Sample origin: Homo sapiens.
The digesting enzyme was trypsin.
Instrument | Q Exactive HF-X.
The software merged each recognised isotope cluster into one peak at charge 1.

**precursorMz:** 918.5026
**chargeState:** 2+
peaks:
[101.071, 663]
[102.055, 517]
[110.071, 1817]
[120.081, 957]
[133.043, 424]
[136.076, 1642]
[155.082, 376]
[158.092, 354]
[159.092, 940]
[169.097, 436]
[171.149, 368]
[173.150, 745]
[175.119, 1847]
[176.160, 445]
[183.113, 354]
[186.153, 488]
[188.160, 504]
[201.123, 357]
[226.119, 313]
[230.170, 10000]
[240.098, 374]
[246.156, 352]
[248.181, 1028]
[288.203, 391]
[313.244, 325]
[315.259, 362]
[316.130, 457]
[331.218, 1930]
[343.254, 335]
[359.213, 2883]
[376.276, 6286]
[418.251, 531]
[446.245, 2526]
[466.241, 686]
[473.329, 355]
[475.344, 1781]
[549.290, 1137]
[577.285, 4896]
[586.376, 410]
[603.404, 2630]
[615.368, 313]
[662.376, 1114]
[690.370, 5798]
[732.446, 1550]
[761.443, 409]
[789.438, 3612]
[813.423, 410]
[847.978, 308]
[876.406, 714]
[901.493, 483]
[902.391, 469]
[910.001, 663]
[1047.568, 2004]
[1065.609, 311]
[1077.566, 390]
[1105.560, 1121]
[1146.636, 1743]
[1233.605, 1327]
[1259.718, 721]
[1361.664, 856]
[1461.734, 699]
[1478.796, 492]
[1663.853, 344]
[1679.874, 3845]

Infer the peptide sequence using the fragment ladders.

For precursor m/z 918.5026 and charge 2+: neutral mass 1834.991 Da.

The y series is read from the C-terminus and starts from water plus a proton (19.018):
y1 376.276: +357.258 = K(+229.16)
y2 475.344: +99.068 = V
y3 603.404: +128.060 = Q
y4 732.446: +129.042 = E
y6 1047.568: +315.122 = a gap (could be E + W, in either order)
y7 1146.636: +99.068 = V
y8 1259.718: +113.082 = L/I
From the final y ion to the full peptide (MH+): 576.28 = residues left unassigned

b fragments, read from the N-terminus, starting with one proton (1.007):
b1 359.213: +358.206 = E with the terminal +229.16
b2 446.245: +87.032 = S
b3 577.285: +131.040 = M
b4 690.370: +113.085 = L/I
b5 789.438: +99.068 = V
b? 1233.605: +444.167 = residues left unassigned
b? 1361.664: +128.059 = Q
From the end of the b ladder to the whole peptide (MH+, less water): 456.32 = a gap (could be K(+229.16) + V, in either order)

Partial sequence: (tmt)-ESMLV[315.122]EQVK(tmt). L is written for L/I.

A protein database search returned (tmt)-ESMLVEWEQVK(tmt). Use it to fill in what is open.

315.122 = EW (calculated 315.122)
Total: 1834.990 Da calculated, 1834.991 Da from the precursor.

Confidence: confident
Peaks accounted for:
  101.071 Q immonium
  102.055 E immonium
  159.092 W immonium
  230.170 tag ion
  316.130 internal EW
  331.218 a1+
  359.213 b1+
  376.276 y1+
  418.251 a2+
  446.245 b2+
  475.344 y2+
  549.290 a3+
  577.285 b3+
  586.376 y3-NH3+
  603.404 y3+
  662.376 a4+
  690.370 b4+
  732.446 y4+
  761.443 a5+
  789.438 b5+
  901.493 y5-NH3+
  1047.568 y6+
  1146.636 y7+
  1233.605 b8+
  1259.718 y8+
  1361.664 b9+